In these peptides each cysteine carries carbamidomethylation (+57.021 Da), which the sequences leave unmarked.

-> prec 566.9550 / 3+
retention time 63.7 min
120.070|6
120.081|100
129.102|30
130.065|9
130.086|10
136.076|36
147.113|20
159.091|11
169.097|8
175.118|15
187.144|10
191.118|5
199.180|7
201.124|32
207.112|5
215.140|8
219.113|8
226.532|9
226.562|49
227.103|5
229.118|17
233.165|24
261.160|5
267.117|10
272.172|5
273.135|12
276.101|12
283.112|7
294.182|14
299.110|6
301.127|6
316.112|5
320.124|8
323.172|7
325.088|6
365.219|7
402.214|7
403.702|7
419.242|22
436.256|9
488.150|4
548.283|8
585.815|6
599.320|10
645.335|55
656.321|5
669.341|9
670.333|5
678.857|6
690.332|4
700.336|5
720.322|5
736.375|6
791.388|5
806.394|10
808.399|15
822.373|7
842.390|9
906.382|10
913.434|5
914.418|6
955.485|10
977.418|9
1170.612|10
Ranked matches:
  VENWSKENIYAAFK - 99%
Formula: C79H115N19O23
Bond coverage: 9 of 13
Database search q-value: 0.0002
Source protein: Glutamate--tRNA ligase (gltX, A0ABX5QQB2)
Protein positions: 407-420
Protein's organism: Fervidobacterium changbaicum
Order not shown by the fragments: V1-E2, S5-K6, E7-I9
Fragment matches:
120.081,imm(F)
136.076,imm(Y)
201.124,a2
129.102,y1-H2O
147.113,y1
229.118,b2
294.182,y2
159.091,imm(W)
130.086,y1-NH3
955.485,y8
1170.612,y10
599.320,y5
436.256,y4
402.214,internal WSK
365.219,y3
678.857,y11 2+
585.815,y10 2+
670.333,y11-NH3 2+
791.388,y13-H2O 2+

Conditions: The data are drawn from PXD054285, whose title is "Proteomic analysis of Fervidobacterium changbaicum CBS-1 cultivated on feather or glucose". Species sampled: Fervidobacterium changbaicum. Proteolysis was carried out with trypsin. Instrument: Orbitrap Exploris 480.